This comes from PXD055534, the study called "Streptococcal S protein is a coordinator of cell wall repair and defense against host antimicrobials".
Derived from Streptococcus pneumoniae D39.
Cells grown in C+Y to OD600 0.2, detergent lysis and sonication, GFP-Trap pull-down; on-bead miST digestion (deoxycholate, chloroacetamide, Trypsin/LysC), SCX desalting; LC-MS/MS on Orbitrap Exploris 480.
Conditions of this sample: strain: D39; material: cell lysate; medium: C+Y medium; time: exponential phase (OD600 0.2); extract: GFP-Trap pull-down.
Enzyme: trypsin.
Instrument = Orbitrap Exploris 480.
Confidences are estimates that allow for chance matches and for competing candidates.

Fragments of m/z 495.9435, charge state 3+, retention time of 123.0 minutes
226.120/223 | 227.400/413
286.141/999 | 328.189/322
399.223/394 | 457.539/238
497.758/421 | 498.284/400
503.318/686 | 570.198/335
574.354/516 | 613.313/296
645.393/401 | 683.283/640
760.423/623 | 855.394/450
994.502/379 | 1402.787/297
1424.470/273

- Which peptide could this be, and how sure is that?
  DGIIVDIDAAATAIK 0.99

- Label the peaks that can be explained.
  286.141 is b3, 399.223 is b4, 498.284 is b5, 503.318 is y5, 574.354 is y6, 613.313 is b6, 645.393 is y7, 760.423 is y8

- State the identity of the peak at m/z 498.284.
  The annotation at m/z 498.284 is b5, which stands for the first 5 residues (DGIIV), charge 1+.

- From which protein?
  Cell division protein FtsA (ftsA, A0A0H2ZPT5), residues 44 to 58.

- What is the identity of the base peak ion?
  Peak m/z 286.141 -> b3: the first 3 residues (DGI), charge 1+.